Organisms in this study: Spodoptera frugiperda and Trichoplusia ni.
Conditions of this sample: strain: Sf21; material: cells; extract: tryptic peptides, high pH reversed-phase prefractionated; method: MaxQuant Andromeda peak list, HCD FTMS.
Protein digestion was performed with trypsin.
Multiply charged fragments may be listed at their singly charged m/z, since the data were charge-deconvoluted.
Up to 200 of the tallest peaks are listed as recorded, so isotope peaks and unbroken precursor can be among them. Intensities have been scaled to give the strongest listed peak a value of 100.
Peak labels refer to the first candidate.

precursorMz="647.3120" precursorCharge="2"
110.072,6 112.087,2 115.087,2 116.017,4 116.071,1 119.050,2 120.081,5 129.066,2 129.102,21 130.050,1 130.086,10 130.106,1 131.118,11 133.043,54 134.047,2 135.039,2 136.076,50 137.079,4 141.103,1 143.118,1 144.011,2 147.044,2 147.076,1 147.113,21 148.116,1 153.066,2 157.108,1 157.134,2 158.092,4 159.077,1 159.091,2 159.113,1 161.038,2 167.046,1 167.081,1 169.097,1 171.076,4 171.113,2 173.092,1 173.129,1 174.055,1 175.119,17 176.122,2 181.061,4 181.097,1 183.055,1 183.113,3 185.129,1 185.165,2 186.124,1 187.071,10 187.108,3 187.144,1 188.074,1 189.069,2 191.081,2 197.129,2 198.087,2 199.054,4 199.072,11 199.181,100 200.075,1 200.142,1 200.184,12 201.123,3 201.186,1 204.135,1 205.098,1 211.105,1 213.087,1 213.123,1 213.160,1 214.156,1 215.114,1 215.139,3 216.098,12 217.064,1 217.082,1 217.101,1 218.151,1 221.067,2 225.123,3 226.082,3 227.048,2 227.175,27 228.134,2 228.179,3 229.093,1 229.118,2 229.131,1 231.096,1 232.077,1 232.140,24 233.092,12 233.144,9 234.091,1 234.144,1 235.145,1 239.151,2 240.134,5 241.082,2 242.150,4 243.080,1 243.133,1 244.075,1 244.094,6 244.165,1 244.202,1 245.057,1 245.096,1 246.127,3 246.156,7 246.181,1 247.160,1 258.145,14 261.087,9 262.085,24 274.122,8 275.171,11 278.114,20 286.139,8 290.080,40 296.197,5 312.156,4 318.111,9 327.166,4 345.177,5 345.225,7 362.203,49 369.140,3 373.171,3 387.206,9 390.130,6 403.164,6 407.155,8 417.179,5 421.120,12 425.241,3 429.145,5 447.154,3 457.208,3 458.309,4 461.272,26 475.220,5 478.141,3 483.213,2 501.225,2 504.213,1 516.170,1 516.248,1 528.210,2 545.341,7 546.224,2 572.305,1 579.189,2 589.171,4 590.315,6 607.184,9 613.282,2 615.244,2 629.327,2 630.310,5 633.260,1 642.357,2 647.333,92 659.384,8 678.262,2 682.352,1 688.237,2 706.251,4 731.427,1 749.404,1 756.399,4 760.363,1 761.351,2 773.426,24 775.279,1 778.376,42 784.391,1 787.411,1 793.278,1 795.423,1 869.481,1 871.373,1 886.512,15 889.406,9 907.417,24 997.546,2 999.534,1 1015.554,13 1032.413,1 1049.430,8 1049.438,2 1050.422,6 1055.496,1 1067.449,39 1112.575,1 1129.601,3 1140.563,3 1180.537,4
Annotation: 147.113 y_1, 275.171 y_2, 362.203 y_3, 461.272 y_4, 590.315 y_5, 778.376 y_7, 907.417 y_8, 1067.449 y_9, 1180.537 y_10, 227.175 b_2, 387.206 b_3, 516.248 b_4, 129.102 y_1-H2O, 130.086 y_1-NH3, 258.145 y_2-NH3, 345.177 y_3-NH3, 572.305 y_5-H2O, 629.327 y_6-H2O, 630.310 y_6-NH3, 760.363 y_7-H2O, 761.351 y_7-NH3, 889.406 y_8-H2O, 1049.430 y_9-H2O, 199.181 a_2, 286.139 internal-GEV, 318.111 internal-EMG, 373.171 internal-GEVS, 403.164 internal-LC[Carbamidomethyl]E, 417.179 internal-MGEV, 421.120 internal-C[Carbamidomethyl]EM, 447.154 internal-EMGE, 478.141 internal-C[Carbamidomethyl]EMG, 133.043 immonium C(cam), 130.106 y_1-H2O iso1, 134.047 immonium C(cam) iso1, 148.116 y_1 iso1, 200.184 a_2 iso1, 201.186 a_2 iso2, 228.179 b_2 iso1
Rank 1: LLC[Carbamidomethyl]EMGEVSQK
ID confidence: firm
Molecular formula: C53H92N14O19S2; Precursor error: -0.8 ppm; Cleavages seen: 9 of 10; Order not fixed by the main ion series: M5-G6